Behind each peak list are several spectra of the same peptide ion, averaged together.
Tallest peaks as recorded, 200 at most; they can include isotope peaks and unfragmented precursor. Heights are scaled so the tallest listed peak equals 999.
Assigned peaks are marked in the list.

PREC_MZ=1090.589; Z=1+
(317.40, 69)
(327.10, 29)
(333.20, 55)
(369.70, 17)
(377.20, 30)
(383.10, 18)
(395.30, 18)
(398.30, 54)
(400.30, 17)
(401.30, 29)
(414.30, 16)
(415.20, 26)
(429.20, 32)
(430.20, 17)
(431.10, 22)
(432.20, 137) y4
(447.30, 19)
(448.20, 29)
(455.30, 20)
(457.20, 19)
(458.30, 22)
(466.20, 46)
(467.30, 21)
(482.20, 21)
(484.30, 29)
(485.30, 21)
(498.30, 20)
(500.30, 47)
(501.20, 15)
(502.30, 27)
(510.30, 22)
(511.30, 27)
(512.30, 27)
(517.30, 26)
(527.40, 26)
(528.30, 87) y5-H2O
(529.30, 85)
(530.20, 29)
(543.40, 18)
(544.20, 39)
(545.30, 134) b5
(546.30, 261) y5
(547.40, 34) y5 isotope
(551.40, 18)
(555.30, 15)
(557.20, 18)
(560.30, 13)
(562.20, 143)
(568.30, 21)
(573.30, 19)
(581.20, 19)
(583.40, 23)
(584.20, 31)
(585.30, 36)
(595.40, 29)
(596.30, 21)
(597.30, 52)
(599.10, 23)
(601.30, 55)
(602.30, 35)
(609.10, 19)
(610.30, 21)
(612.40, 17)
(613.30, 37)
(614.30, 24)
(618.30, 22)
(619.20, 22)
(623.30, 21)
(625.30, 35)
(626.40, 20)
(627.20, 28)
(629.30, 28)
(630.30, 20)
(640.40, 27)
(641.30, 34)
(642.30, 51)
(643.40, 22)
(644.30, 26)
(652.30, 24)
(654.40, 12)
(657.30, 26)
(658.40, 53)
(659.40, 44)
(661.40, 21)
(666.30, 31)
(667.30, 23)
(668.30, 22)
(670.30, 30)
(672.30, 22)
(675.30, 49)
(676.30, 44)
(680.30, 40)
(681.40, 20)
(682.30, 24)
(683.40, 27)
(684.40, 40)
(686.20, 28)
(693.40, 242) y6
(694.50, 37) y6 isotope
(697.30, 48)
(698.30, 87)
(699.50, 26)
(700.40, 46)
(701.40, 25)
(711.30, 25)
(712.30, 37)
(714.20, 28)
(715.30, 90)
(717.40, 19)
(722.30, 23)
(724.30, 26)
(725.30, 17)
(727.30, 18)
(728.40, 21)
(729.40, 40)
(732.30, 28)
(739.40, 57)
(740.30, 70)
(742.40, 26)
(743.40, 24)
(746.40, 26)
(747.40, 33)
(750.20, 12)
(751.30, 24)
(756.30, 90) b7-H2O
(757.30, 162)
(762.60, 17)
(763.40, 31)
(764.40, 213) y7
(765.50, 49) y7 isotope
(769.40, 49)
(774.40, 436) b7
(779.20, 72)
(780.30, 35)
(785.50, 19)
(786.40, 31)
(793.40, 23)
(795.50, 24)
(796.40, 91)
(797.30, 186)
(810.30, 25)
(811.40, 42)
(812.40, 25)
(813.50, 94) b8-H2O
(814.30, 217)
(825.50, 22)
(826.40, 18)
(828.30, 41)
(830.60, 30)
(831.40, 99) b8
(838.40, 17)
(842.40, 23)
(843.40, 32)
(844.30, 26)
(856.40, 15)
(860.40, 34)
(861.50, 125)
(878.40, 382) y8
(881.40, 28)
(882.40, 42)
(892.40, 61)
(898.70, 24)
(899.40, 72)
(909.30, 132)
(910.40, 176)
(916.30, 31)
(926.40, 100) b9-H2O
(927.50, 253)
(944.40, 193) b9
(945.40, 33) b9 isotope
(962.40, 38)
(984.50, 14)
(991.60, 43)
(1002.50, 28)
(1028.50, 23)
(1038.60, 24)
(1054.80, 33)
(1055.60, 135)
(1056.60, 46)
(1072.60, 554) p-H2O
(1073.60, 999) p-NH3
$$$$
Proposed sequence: VINAFNDGLK
Posterior probability: 99%
Competing matches: none close
Modified residues: none
Elemental formula: C49H79N13O15
Calculated monoisotopic mass: 1089.5819 Da
Backbone bonds with an ion: 8 of 9

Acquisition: Sample source (organism): Rattus norvegicus. Which fragmentation method? CID. Fragments were measured at unit resolution, so match them within 0.5 m/z.